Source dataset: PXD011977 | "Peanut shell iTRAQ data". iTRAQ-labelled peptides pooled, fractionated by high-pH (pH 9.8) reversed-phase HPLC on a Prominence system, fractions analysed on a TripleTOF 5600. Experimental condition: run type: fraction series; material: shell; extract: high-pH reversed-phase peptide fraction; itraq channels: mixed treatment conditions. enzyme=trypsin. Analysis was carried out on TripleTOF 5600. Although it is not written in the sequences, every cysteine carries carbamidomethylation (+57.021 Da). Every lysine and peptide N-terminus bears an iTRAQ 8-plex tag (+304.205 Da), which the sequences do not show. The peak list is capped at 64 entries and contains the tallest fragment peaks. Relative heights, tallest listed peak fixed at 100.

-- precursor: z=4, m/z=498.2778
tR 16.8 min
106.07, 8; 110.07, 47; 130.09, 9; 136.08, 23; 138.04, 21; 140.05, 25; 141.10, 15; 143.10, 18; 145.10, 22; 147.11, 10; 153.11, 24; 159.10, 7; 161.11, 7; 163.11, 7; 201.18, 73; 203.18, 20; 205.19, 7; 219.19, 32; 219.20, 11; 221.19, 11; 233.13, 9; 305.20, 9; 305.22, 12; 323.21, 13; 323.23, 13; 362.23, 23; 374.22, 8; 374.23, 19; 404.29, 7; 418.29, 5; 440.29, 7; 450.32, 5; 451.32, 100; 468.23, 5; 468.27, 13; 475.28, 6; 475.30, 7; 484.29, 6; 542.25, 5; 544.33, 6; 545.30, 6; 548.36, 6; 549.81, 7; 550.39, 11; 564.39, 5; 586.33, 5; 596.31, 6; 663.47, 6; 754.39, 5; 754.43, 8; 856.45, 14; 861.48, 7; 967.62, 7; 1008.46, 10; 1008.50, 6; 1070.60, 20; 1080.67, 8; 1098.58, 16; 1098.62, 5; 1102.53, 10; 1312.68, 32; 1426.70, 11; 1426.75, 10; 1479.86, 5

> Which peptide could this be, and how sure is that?
YFRPTEVDNLK - 0.98

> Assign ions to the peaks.
imm(Y) (136.08) | a1 (440.29) | y1 (451.32) | b1 (468.27) | b3-NH3 (754.43) | a6 (1070.60) | b6 (1098.58) | b8 (1312.68) | b9 (1426.75)

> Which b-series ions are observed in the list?
b1, b6, b8 and b9.

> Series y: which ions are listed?
y1.

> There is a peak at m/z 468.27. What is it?
m/z 468.27 is identified as b1, representing the first residue (Y), charge 1+.